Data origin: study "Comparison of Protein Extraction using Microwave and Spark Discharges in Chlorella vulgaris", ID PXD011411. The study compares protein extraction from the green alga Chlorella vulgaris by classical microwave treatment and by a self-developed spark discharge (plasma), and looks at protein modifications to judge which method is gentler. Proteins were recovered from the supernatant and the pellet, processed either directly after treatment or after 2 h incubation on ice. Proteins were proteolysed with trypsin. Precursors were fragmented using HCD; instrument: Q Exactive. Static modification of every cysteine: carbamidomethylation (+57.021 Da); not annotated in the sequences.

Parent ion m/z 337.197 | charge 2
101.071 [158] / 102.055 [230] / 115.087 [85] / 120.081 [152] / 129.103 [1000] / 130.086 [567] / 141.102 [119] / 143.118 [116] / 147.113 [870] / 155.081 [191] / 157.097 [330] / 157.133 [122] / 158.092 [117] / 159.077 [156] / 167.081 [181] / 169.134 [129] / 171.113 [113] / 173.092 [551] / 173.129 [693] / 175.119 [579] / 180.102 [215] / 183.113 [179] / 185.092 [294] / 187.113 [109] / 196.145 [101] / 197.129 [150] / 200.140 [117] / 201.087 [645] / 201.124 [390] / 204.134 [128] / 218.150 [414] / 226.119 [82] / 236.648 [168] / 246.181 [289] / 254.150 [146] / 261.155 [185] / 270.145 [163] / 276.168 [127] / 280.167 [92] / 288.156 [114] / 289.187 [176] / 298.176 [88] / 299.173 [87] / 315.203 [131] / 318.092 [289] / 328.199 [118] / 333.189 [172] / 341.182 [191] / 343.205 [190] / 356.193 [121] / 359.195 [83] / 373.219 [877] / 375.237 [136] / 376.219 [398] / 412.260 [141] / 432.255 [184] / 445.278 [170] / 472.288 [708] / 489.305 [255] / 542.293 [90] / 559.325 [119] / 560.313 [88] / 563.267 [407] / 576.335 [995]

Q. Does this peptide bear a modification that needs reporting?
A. No.

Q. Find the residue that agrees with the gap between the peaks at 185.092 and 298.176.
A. Gap: 113.084 | Match: leucine or isoleucine (L/I) | Residue mass: 113.084

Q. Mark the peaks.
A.
| m/z | ion |
|---|---|
| 147.11 | y1 +K |
| 218.15 | y2 +A |
| 289.19 | y3 +A |
| 376.22 | y4 +S |
| 489.31 | y5 +L |
| 576.34 | y6 +S |
| 185.09 | b2 +PS |
| 298.18 | b3 +L |
| 129.10 | y1-H2O |
| 130.09 | y1-NH3 |
| 200.14 | y2-H2O |
| 201.12 | y2-NH3 |
| 359.20 | y4-NH3 |
| 180.10 | y4-NH3++ |
| 167.08 | b2-H2O |
| 280.17 | b3-H2O |
| 157.10 | a2 |
| 270.15 | int SLS-H2O |
| 288.16 | int SLS |

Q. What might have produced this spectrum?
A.
#1 PSLSAAK: 0.99

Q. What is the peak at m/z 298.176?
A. m/z 298.176 corresponds to b3, i.e. the first 3 residues (PSL), charge 1+.

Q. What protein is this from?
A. Uncharacterized protein (D9Q98_001600, A0A9D4TUM8), residues 192 to 198.

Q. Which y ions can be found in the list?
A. y1, y2, y3, y4, y5 and y6.